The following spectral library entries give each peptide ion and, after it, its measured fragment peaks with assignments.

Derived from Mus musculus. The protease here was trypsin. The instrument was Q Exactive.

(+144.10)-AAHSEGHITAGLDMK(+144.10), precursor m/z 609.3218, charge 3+
110.071 46 immonium H
145.108 24 tag ion
167.093 19
175.119 30
276.166 10
277.145 15
291.215 38 y1+
305.140 16
331.173 10
394.700 11
396.247 11 a3+
403.705 100
417.702 48 b7++
422.255 73 y2+
424.243 15 b3+
436.180 12
460.215 13
460.248 10
515.762 12 b9-H2O++
537.283 17 y3+
567.221 12
577.294 21
640.316 17 b5+
651.320 14
659.347 17
697.339 40 b6+
707.388 22 y5+
766.318 10
778.425 21 y6+
782.361 11
806.404 12 a7+
834.397 11 b7+
879.473 31 y7+
913.402 32
926.441 10
1002.486 12
1009.478 16
1072.703 11
1073.425 79
1073.541 17
ID confidence: secure, 99%

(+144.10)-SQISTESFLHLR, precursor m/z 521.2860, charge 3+
102.055 16 immonium E
110.071 31 immonium H
120.081 62 immonium F
136.076 23
145.108 22 tag ion
159.092 27
175.119 50 y1+
207.113 13
213.134 19 y3++
232.141 9 b1+
251.150 19 int. LH
281.051 11
283.047 12
288.203 23 y2+
291.215 87
301.059 9
360.200 100 b2+
404.299 19
406.239 14
408.235 13 y3-NH3+
425.262 56 y3+
445.289 12 a3+
446.237 22
454.279 13
457.252 26
473.284 43 b3+
475.300 9
538.346 45 y4+
542.305 25 b4-H2O+
545.306 19
560.316 15 b4+
625.341 12
643.352 17 b5-H2O+
685.415 30 y5+
772.450 45 y6+
790.409 11 b6+
859.426 13 b7-H2O+
877.439 9 b7+
901.490 16 y7+
1002.539 10 y8+
ID confidence: secure, 99%